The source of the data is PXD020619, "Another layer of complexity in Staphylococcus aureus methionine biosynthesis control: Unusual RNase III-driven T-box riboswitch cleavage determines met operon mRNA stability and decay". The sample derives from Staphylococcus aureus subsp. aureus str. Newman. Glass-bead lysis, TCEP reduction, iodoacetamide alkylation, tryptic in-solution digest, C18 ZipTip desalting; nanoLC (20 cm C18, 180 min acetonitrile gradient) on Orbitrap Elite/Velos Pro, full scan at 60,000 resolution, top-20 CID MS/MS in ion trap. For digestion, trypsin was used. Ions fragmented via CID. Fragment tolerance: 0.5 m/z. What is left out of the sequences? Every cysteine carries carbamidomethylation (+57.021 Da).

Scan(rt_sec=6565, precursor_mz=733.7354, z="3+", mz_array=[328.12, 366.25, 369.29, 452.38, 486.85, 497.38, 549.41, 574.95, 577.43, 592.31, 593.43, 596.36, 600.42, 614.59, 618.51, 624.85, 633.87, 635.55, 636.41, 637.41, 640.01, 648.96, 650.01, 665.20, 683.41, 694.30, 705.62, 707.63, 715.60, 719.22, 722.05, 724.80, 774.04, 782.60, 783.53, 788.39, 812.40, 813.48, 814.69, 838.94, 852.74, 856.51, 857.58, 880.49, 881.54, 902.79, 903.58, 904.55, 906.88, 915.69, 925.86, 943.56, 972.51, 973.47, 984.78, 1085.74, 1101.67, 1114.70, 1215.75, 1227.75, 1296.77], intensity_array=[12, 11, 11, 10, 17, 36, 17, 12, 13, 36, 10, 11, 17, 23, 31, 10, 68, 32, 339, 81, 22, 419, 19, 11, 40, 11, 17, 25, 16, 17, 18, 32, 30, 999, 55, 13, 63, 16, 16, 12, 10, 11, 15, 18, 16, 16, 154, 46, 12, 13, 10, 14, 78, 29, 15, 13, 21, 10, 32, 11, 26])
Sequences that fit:
* SK[Label:13C(6)15N(2)]ELGIPGIPNICESVQIAR[Label:13C(6)15N(4)] - 0.99
PTMs: a heavy SILAC label on K2 and a heavy SILAC label on R20 | Monoisotopic mass: 2198.1848 Da | Cleavages seen: 6 of 19 | From protein: Dihydroorotase (pyrC, P65905) | Location: 195-214 | Organism: Staphylococcus aureus | Neutral mass: 2198.184 Da
Assignments: y4 497.38 | b12++ 614.59 | b6-H2O 618.51 | b6 636.41 | b6 M+1 637.41 | y11-H2O++ 640.01 | y11++ 648.96 | y6 683.41 | y14++ 782.60 | y7 812.40 | y7 M+1 813.48 | b9 903.58 | b9 M+1 904.55 | y11 1296.77